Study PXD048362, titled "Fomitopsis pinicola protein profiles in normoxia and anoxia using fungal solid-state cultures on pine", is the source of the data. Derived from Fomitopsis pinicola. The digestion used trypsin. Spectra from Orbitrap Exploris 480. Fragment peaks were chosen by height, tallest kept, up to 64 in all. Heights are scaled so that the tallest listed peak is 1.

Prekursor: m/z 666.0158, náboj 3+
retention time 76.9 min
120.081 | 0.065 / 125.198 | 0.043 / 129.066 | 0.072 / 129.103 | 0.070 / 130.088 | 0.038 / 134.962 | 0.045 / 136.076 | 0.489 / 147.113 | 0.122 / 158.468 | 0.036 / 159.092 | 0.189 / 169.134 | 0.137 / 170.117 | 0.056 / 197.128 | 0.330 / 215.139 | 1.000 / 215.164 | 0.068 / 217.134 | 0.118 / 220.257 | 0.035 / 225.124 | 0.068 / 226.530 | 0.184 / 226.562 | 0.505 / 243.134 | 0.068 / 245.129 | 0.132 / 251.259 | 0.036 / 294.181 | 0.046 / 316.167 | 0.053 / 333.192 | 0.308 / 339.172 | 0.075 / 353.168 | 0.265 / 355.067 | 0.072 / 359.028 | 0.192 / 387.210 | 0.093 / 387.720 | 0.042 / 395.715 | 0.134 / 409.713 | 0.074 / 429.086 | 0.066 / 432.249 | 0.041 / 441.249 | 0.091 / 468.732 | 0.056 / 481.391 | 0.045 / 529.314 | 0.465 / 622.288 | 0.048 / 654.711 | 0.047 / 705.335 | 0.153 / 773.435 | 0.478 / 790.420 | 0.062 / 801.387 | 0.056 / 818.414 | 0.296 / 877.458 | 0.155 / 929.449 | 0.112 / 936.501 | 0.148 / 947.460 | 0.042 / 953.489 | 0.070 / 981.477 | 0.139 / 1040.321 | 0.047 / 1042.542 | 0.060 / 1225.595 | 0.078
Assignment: EIPVEHQNLYPFPVWK
Posterior probability: 90%
PTMs: none | Molecular formula: C97H138N22O24 | Precursor error: +0.1 ppm | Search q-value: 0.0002 | Order taken from the database: E1-I2, P3-N8, P11-F12, P13-V14
Identified fragments: immonium F 120.081, y1-H2O 129.103, y1-NH3 130.088, immonium Y 136.076, y1 147.113, immonium W 159.092, int. PV-CO 169.134, int. PV 197.128, a2 215.139, int. PF-CO 217.134, b2-H2O 225.124, b2 243.134, int. PF 245.129, y2-NH3 316.167, y2 333.192, int. PFPV 441.249, y4 529.314, int. PVEHQN 705.335, y6 773.435, y14++ 877.458, b8-H2O 929.449, y7 936.501, b8 947.460, b9-H2O 1042.542